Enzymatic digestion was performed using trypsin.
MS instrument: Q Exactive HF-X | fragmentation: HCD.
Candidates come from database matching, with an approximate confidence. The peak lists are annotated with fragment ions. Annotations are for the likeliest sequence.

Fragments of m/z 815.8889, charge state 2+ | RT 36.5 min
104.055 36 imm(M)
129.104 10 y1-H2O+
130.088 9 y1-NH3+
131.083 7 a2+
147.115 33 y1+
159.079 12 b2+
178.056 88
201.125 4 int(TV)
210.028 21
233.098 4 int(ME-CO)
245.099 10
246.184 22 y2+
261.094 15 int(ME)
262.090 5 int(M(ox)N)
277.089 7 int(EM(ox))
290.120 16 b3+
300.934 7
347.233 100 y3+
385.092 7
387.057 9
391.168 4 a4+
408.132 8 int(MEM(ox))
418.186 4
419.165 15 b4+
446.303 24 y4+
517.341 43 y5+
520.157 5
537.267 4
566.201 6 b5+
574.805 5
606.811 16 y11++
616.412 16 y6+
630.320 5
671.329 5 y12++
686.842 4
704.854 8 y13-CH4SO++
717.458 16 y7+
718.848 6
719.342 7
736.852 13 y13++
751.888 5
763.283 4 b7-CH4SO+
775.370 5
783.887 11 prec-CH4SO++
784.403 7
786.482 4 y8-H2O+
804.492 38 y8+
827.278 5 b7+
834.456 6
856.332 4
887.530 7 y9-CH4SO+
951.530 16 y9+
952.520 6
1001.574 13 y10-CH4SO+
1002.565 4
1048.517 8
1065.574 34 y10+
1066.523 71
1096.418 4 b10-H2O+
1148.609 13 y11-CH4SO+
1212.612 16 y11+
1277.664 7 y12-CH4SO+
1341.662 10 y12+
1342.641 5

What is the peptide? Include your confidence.
SAMEM(ox)NM(ox)STVAVTVK
Estimated confidence: very strong

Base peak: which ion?
Identity of m/z 347.233: y3+ - the last 3 residues (TVK), charge 1+.